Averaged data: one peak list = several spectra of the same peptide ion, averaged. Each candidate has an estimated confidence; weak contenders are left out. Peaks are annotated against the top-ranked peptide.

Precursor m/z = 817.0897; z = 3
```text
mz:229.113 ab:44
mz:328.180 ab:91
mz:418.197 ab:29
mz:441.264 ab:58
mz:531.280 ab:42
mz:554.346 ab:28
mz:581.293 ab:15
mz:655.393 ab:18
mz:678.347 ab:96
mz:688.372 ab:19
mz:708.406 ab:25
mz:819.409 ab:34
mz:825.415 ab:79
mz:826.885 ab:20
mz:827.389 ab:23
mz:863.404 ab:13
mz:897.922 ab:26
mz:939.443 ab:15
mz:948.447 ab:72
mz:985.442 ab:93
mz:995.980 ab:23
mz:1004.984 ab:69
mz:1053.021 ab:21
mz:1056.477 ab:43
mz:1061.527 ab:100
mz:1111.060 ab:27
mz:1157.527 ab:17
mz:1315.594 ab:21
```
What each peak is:
y19++ 1061.527
y5 678.347
y7 985.442
b3 328.180
y6 825.415
y17++ 948.447
y18++ 1004.984
b4 441.264
b2 229.113
y8 1056.477
y4 531.280
y3 418.197
b5 554.346
y20++ 1111.060
y16++ 897.922
y18-H2O++ 995.980
y14++ iso1 827.389
y11 1315.594
y19-NH3++ 1053.021
y14++ 826.885
b14-H2O++ 688.372
b6 655.393
y9 1157.527
y17-H2O++ 939.443
Rank 1: DLVLLTAAHTVGTTAC(+57.02)FFLQDR
Reliability: near certain, 99%
Mods: carbamidomethylation on C16 | Molecular formula: C109H173N29O33S | Calculated monoisotopic mass: 2448.2471 Da | Order taken from the database: D1-L2, H9-V11, G12-T13, Q20-R22

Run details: Derived from Zea mays. Peptides were fragmented with CID.